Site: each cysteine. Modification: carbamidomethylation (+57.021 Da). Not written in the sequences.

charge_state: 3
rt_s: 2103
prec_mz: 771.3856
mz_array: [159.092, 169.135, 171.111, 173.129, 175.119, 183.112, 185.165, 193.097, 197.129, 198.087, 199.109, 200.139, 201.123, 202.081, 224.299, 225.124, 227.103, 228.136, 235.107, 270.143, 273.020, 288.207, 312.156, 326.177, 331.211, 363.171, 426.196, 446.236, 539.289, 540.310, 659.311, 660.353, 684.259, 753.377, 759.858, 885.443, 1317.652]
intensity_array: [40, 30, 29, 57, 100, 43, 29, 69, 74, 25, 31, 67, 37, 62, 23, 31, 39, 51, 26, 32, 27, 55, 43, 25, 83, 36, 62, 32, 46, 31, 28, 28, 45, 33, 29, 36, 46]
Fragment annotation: none made
ID: unassigned

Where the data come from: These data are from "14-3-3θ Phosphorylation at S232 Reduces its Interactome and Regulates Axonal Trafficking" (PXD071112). Source organism: Mus musculus. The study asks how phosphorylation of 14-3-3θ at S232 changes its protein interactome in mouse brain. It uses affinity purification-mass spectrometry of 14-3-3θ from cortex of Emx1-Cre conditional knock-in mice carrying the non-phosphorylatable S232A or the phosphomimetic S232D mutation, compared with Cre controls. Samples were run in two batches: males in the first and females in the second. Sample conditions: material: cerebral cortex; genotype: 14-3-3θ S232A knock-in; sex: female; time: 3 months of age; extract: anti-14-3-3θ immunoprecipitation. Cleavage enzyme: trypsin. Mass spectrometer LTQ Orbitrap Velos, fragmentation HCD.